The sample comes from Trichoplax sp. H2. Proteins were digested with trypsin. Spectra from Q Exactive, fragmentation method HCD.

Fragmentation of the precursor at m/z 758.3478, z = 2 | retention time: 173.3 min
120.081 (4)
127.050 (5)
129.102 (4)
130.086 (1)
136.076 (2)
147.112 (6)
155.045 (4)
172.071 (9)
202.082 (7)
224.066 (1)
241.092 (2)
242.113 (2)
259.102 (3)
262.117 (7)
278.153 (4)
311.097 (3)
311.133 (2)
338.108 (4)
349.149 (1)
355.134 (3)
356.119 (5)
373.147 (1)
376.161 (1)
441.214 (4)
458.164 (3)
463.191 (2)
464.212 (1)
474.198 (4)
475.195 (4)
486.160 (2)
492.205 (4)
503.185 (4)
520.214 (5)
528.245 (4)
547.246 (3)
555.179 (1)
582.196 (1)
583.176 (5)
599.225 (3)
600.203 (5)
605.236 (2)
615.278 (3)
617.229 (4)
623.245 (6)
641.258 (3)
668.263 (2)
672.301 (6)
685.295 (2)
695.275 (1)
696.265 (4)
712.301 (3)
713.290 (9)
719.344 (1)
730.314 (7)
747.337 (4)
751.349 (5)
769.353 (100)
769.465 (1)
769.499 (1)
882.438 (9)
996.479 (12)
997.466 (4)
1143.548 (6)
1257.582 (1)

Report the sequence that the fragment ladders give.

Precursor m/z 758.3478 at 2+ works out to 1514.681 Da neutral mass.

For the y series, read from the C-terminus and start from water plus a proton (19.018):
y1 147.112: +128.094 = K
y2 278.153: +131.041 = M
y3 441.214: +163.061 = Y
y4 528.245: +87.031 = S
y5 615.278: +87.033 = S
y6 672.301: +57.023 = G
y7 769.353: +97.052 = P
y8 882.438: +113.085 = L/I
y9 996.479: +114.041 = N
y10 1143.548: +147.069 = F
y11 1257.582: +114.034 = N
Between the last y ion and the whole peptide (MH+): 258.11 = residues left unassigned

Series: b; read from: N-terminus; start: a proton (1.007):
b2 172.071: +171.064 = possibly G + N
b3 259.102: +87.031 = S
b4 373.147: +114.045 = N
b5 520.214: +147.067 = F
b7 747.337: +227.123 = possibly A + R, or L/I + N, or Q + V

What the steps support is (171.064 Da)SNFNLPGSSYMK; they leave the rest open. Read L as L or I.

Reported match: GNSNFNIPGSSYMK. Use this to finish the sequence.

171.064: GN, 171.064 by calculation
The whole peptide comes to 1514.682 Da, against 1514.681 measured.

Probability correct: 99%
Peaks accounted for:
120.081  F immonium
129.102  y(1)-H2O
130.086  y(1)-NH3
136.076  Y immonium
147.112  y(1)
155.045  b(2)-NH3
172.071  b(2)
202.082  internal NS
241.092  b(3)-H2O
242.113  internal PGS
259.102  b(3)
262.117  internal NF
278.153  y(2)
349.149  internal SNF
355.134  b(4)-H2O
356.119  b(4)-NH3
373.147  b(4)
376.161  internal NFN
441.214  y(3)
463.191  internal NSNF
492.205  internal PGSSY
503.185  b(5)-NH3
520.214  b(5)
528.245  y(4)
615.278  y(5)
617.229  b(6)-NH3
623.245  internal PGSSYM
672.301  y(6)
719.344  a(7)
730.314  b(7)-NH3
747.337  b(7)
751.349  y(7)-H2O
769.353  y(7)
882.438  y(8)
996.479  y(9)
1143.548  y(10)
1257.582  y(11)